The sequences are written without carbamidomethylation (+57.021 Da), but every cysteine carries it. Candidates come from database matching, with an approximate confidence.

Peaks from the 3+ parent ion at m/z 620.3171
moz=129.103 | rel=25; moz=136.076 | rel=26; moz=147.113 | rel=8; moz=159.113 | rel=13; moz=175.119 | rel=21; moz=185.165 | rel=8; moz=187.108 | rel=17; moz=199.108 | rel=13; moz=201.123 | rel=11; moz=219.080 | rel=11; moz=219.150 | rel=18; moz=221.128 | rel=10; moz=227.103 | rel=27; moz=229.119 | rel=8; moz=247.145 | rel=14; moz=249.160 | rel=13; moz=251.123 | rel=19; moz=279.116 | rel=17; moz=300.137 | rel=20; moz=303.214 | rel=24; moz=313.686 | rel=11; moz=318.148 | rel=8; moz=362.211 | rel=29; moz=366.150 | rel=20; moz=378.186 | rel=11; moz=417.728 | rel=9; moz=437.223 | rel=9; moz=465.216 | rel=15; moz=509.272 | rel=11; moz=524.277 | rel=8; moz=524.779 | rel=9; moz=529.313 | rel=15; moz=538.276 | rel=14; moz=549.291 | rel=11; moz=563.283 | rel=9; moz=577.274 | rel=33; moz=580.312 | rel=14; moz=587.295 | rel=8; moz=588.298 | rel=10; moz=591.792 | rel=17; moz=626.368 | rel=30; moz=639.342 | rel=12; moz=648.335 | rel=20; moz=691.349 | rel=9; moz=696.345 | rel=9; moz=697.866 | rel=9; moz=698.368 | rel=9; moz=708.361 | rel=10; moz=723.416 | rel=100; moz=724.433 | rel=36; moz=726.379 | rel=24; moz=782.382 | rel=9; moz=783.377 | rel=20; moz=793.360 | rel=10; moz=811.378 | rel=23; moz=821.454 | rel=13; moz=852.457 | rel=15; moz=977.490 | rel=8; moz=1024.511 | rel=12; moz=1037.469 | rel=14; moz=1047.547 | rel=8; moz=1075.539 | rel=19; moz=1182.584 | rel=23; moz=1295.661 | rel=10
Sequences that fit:
1. VSMFVLGTGDEPPPEKR (0.99)
Error: -0.0 ppm
Cleavages seen: 14 of 16
Measured neutral mass: 1857.929 Da
Residues the ladder does not order: G9-D10, P14-E15
Peaks accounted for:
moz=129.103 | rel=25 | assignment=?; moz=136.076 | rel=26 | assignment=?; moz=147.113 | rel=8 | assignment=?; moz=159.113 | rel=13 | assignment=a2; moz=175.119 | rel=21 | assignment=y1; moz=185.165 | rel=8 | assignment=?; moz=187.108 | rel=17 | assignment=b2; moz=199.108 | rel=13 | assignment=int(EP-CO); moz=201.123 | rel=11 | assignment=?; moz=219.080 | rel=11 | assignment=int(SM); moz=219.150 | rel=18 | assignment=int(FV-CO); moz=221.128 | rel=10 | assignment=?; moz=227.103 | rel=27 | assignment=int(EP); moz=229.119 | rel=8 | assignment=?; moz=247.145 | rel=14 | assignment=int(FV); moz=249.160 | rel=13 | assignment=?; moz=251.123 | rel=19 | assignment=int(MF-CO); moz=279.116 | rel=17 | assignment=int(MF); moz=300.137 | rel=20 | assignment=b3-H2O; moz=303.214 | rel=24 | assignment=y2; moz=313.686 | rel=11 | assignment=y5(2+); moz=318.148 | rel=8 | assignment=b3; moz=362.211 | rel=29 | assignment=y6(2+); moz=366.150 | rel=20 | assignment=int(SMF); moz=378.186 | rel=11 | assignment=int(MFV); moz=417.728 | rel=9 | assignment=y7-H2O(2+); moz=437.223 | rel=9 | assignment=a4; moz=465.216 | rel=15 | assignment=b4; moz=509.272 | rel=11 | assignment=?; moz=524.277 | rel=8 | assignment=?; moz=524.779 | rel=9 | assignment=?; moz=529.313 | rel=15 | assignment=y4; moz=538.276 | rel=14 | assignment=?; moz=549.291 | rel=11 | assignment=?; moz=563.283 | rel=9 | assignment=y10(2+); moz=577.274 | rel=33 | assignment=?; moz=580.312 | rel=14 | assignment=?; moz=587.295 | rel=8 | assignment=y16(3+); moz=588.298 | rel=10 | assignment=?; moz=591.792 | rel=17 | assignment=y11(2+); moz=626.368 | rel=30 | assignment=y5; moz=639.342 | rel=12 | assignment=?; moz=648.335 | rel=20 | assignment=y12(2+); moz=691.349 | rel=9 | assignment=?; moz=696.345 | rel=9 | assignment=?; moz=697.866 | rel=9 | assignment=y13(2+); moz=698.368 | rel=9 | assignment=y13(2+)+i; moz=708.361 | rel=10 | assignment=?; moz=723.416 | rel=100 | assignment=y6; moz=724.433 | rel=36 | assignment=?; moz=726.379 | rel=24 | assignment=?; moz=782.382 | rel=9 | assignment=?; moz=783.377 | rel=20 | assignment=?; moz=793.360 | rel=10 | assignment=?; moz=811.378 | rel=23 | assignment=?; moz=821.454 | rel=13 | assignment=?; moz=852.457 | rel=15 | assignment=y7; moz=977.490 | rel=8 | assignment=?; moz=1024.511 | rel=12 | assignment=y9; moz=1037.469 | rel=14 | assignment=?; moz=1047.547 | rel=8 | assignment=?; moz=1075.539 | rel=19 | assignment=?; moz=1182.584 | rel=23 | assignment=y11; moz=1295.661 | rel=10 | assignment=y12

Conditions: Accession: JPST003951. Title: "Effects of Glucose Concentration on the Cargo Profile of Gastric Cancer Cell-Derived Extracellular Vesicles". The sample material stems from Mus musculus. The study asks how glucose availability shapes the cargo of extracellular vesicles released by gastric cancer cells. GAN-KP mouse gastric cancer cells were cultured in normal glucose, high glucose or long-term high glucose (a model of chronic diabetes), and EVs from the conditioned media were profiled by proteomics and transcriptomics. Protease for the digest: trypsin. The mass spectrometer was Q Exactive.